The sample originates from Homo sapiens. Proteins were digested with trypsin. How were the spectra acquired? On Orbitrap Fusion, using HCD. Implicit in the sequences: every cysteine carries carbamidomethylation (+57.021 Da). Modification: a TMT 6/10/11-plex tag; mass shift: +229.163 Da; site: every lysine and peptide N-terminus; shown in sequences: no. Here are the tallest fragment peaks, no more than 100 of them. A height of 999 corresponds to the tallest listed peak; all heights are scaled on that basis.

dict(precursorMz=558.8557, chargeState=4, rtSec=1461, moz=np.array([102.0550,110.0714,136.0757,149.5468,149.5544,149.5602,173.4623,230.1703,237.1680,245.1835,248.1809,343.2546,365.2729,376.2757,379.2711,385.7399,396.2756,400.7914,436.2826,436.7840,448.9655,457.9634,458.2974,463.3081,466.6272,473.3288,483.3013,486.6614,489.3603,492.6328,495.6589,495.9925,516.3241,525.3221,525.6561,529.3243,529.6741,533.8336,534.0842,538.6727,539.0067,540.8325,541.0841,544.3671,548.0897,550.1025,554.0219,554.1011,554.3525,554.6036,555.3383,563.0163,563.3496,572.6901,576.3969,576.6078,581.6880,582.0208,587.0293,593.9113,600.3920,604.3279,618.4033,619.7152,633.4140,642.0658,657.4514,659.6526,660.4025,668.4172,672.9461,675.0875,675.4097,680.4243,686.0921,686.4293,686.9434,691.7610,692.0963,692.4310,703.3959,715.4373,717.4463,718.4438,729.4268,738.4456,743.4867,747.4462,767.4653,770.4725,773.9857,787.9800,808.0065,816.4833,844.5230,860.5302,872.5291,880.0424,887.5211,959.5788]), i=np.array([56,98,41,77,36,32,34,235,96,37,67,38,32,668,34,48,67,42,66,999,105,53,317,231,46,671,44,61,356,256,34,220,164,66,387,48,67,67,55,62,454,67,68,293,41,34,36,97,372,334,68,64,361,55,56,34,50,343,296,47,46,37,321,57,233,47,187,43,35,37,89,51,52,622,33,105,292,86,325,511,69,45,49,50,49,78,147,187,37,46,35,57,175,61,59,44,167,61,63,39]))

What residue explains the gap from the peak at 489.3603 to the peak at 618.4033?
The spacing of 129.0430 matches glutamate (E), whose residue mass is 129.0426.

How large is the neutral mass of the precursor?
Subtract 1.00728 from the m/z and multiply the result by 4: 2231.394 Da.

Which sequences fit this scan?
KKLEGELEELK
Estimated probability: 0.99
Close rivals: none

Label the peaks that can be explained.
Imm-E (102.06) | cleaved tag (230.17) | y_2 2+ (245.18) | y_1 (376.28) | b_4 3+ (396.28) | b_6 3+ (458.30) | y_2 (489.36) | b_7 3+ (495.99) | b_8 3+ (539.01) | parent-H2O 4+ (554.35) | parent-NH3 4+ (554.60) | b_9 3+ (582.02) | b_4 2+ (593.91) | y_3-H2O (600.39) | y_3 (618.40) | b_10 3+ (619.72) | b_6 2+ (686.94) | b_7 2+ (743.49) | y_4 (747.45) | b_8 2+ (808.01) | y_5 (860.53) | b_9 2+ (872.53)